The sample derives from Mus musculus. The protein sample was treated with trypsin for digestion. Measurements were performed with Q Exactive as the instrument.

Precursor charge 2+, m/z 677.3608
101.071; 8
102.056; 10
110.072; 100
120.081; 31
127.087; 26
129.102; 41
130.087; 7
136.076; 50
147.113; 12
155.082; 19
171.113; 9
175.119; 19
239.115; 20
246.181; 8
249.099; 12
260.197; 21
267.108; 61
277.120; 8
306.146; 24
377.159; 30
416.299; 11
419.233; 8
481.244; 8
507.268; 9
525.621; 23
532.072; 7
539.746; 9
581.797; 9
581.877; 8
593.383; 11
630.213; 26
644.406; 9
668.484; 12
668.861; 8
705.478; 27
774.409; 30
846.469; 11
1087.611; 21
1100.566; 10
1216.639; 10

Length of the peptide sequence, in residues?
11 residues in total.

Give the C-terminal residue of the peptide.
Residue: lysine (K).

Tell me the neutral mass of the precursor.
1352.707 Da = 2 × (m/z − 1.00728).

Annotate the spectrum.
147.113: y1; 260.197: y2; 416.299: y3; 644.406: y5; 846.469: y7; 1087.611: y9; 1216.639: y10; 267.108: b2; 129.102: y1-H2O; 130.087: y1-NH3; 249.099: b2-H2O; 377.159: b3-H2O; 239.115: a2; 101.071: imm Q; 102.056: imm E; 110.072: imm H

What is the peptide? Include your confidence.
HEQISDLDRLK, 99%